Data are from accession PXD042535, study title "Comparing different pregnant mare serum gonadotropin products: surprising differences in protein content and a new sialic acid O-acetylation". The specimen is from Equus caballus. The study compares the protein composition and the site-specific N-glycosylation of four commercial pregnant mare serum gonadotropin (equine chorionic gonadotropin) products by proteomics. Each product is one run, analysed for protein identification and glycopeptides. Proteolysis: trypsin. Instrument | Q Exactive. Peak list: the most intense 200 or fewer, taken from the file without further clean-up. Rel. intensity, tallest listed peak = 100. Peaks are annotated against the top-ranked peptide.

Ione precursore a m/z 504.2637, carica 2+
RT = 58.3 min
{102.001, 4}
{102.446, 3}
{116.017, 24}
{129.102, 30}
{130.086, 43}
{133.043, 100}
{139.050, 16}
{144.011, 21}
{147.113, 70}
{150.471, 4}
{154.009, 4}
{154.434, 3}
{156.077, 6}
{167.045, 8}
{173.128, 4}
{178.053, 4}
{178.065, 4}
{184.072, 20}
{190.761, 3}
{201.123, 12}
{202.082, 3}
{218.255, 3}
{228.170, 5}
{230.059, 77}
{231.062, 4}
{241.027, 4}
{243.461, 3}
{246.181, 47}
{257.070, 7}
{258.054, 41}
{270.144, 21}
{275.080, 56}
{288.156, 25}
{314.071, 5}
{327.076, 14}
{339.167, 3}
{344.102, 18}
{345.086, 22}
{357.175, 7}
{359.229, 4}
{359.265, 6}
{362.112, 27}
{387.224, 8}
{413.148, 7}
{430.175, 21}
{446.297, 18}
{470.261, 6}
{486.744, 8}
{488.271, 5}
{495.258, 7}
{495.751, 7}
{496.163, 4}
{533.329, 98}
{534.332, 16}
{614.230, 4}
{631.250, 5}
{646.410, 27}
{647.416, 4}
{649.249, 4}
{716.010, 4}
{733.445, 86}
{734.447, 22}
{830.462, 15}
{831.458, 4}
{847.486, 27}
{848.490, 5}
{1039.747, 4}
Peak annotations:
147.11  y1
246.18  y2
359.27  y3
446.30  y4
533.33  y5
646.41  y6
733.45  y7
847.49  y8
275.08  b2
362.11  b3
129.10  y1-H2O
130.09  y1-NH3
228.17  y2-H2O
830.46  y8-NH3
257.07  b2-H2O
258.05  b2-NH3
344.10  b3-H2O
345.09  b3-NH3
631.25  b6-H2O
133.04  a1
495.26  prec-H2O++
495.75  prec-NH3++
173.13  int SL-CO
184.07  int NS-H2O
201.12  int SL
202.08  int NS
270.14  int SLS-H2O
288.16  int SLS
387.22  int SSLV
534.33  y5 isotope
647.42  y6 isotope
734.45  y7 isotope
831.46  y8-NH3 isotope
848.49  y8 isotope
Peptide call: C(cam)NSLSSLVK
Probability correct: 99%
Mods: carbamidomethylation on C1
Elemental formula: C41H74N12O15S
Calculated mass: 1006.5117 Da
Error: +1.1 ppm
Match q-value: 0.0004
Source protein: Lysosome-associated membrane glycoprotein 2 (LAMP2, A0A3Q2GWY0)
Location: 153-161
Organism: Equus caballus